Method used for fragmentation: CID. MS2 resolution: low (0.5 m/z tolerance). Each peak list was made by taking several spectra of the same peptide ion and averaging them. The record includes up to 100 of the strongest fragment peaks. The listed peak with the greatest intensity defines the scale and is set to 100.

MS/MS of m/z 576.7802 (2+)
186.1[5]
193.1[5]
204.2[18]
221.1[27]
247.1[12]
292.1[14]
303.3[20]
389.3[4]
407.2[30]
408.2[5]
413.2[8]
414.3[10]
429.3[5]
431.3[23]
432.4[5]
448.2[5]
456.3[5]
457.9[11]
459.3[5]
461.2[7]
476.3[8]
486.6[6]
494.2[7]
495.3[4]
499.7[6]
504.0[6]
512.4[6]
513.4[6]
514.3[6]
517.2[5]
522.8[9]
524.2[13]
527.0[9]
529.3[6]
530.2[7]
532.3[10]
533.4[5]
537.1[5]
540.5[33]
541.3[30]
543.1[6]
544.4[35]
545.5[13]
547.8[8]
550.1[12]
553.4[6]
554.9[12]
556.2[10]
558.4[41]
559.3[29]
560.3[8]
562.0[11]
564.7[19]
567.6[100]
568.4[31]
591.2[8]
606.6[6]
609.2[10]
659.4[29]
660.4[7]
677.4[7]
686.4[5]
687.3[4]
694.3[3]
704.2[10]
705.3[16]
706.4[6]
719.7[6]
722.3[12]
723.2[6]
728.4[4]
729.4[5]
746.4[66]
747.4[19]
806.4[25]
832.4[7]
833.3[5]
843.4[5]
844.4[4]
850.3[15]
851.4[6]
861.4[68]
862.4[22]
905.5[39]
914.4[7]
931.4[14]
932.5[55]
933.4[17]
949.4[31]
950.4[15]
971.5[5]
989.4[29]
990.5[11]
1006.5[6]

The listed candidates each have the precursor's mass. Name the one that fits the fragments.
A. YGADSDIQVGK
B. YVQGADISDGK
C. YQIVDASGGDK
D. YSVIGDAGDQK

Chosen: A (YGADSDIQVGK). Number of matched b and y ions: 19 for A, 8 for B, 7 for C and 4 for D.

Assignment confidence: firm
Assignments:
- 204.2: y2
- 303.3: y3
- 431.3: y4
- 544.4: y5
- 659.4: y6
- 746.4: y7
- 861.4: y8
- 932.5: y9
- 221.1: b2
- 292.1: b3
- 407.2: b4
- 494.2: b5
- 609.2: b6
- 722.3: b7
- 850.3: b8
- 949.4: b9
- 1006.5: b10
- 414.3: y4-NH3
- 728.4: y7-H2O
- 729.4: y7-NH3
- 843.4: y8-H2O
- 914.4: y9-H2O
- 971.5: y10-H2O
- 389.3: b4-H2O
- 476.3: b5-H2O
- 591.2: b6-H2O
- 832.4: b8-H2O
- 931.4: b9-H2O
- 193.1: a2
- 694.3: a7
- 989.4: b10-NH3 or y10
- 567.6: prec-H2O(2+)
- 408.2: b4+i
- 432.4: y4+i
- 545.5: y5+i
- 660.4: y6+i
- 723.2: b7+i
- 747.4: y7+i
- 851.4: b8+i
- 862.4: y8+i
- 933.4: y9+i
- 950.4: b9+i